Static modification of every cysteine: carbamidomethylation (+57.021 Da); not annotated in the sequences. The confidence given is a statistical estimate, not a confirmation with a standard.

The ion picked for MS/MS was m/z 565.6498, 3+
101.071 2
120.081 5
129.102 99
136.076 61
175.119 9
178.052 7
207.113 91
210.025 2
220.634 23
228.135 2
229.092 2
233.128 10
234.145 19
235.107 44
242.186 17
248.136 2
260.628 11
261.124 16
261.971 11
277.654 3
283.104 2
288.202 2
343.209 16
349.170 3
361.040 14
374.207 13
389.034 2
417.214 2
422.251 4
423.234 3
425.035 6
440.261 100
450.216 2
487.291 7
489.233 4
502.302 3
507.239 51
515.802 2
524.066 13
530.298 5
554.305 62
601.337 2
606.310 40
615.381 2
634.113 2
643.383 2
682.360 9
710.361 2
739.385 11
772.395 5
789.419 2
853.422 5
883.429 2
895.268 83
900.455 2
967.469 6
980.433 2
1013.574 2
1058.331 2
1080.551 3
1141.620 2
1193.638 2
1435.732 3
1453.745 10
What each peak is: {"175.119": "y1", "343.209": "y3", "440.261": "y4", "220.634": "y4^2", "554.305": "y5", "277.654": "y5^2", "682.360": "y6", "739.385": "y7", "853.422": "y8", "967.469": "y9", "1080.551": "y10", "1193.638": "y11", "1453.745": "y13", "242.186": "b2", "502.302": "b4", "615.381": "b5", "1013.574": "b9", "1141.620": "b10", "422.251": "y4-H2O", "423.234": "y4-NH3", "374.207": "int PYL", "487.291": "int PYLL", "601.337": "int PYLLN", "101.071": "imm Q", "136.076": "imm Y"}
Potential peptides:
1. IKPYLLNNGQNPPAR 99%
Mods: none
Monoisotopic mass: 1693.9264 Da
Matched intensity: 40%
Cleavages seen: 11 of 14
Protein's organism: Escherichia coli
Stretches of unproven order: I1-K2, P3-Y4, P13-A14

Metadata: The sample derives from Escherichia coli. Experimental condition: strain: chi1488 (minicell-producing); material: minicells (cell poles); extract: anti-GFP pull-down of MS2-GFP-bound RNA, on-bead tryptic digest. Proteins were subjected to digestion with trypsin. The measurements were made on Q Exactive Plus. Fragments with a clear isotope pattern were recalculated as singly charged ions.